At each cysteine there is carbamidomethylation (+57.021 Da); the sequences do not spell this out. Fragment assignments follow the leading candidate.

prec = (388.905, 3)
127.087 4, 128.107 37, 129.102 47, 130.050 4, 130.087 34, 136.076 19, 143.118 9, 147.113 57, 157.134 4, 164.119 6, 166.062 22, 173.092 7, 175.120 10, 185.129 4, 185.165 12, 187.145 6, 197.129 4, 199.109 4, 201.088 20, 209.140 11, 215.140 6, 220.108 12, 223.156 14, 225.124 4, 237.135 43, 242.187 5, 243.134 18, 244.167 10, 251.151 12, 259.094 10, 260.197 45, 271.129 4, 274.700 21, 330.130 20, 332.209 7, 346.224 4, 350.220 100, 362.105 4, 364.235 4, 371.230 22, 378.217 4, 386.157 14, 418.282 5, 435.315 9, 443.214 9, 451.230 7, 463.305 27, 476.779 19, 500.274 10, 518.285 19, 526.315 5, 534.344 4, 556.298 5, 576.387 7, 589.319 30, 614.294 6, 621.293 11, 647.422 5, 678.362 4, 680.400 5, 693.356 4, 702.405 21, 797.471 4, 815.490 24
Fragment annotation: 129.10 [y1-18], 130.09 [y1-17], 147.11 [y1], 157.13 [internal LA-28], 173.09 [internal AE-28], 185.13 [internal LA], 185.17 [a2], 201.09 [internal AE], 209.14 [internal VH-28], 215.14 [internal EL-28], 223.16 [internal HI-28], 225.12 [internal EL-18], 237.14 [internal VH], 242.19 [y2-18], 243.13 [internal EL], 251.15 [internal HI], 259.09 [internal EE], 260.20 [y2], 330.13 [internal AEE], 332.21 [b3-18], 350.22 [b3], 364.24 [internal HIL], 371.23 [y3-18], 443.21 [internal LAEE], 463.31 [b4], 476.78 [y8^2+], 500.27 [y4-18], 518.29 [y4], 526.32 [y9^2+], 576.39 [b5], 589.32 [y5], 647.42 [b6], 702.41 [y6], 797.47 [y7-18], 815.49 [y7]
Proposed sequence: LVHILAEELK (99%)
Elemental formula: C54H93N13O15
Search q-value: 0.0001
From protein: Protein FAM98A (A0A8R2R9G0)
Location: 40-49
Taxon: Bombyx mori
Measured neutral mass: 1163.693 Da
Residues the ladder does not order: none

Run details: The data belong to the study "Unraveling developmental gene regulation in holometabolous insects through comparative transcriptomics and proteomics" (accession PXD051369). organism=Bombyx mori. Recorded for this sample: material: whole animal; time: pupa, day 3 post-pupation; stage: pupa. Enzyme used for proteolysis: trypsin. The instrument in this experiment was Orbitrap Exploris 480; ions were fragmented by HCD.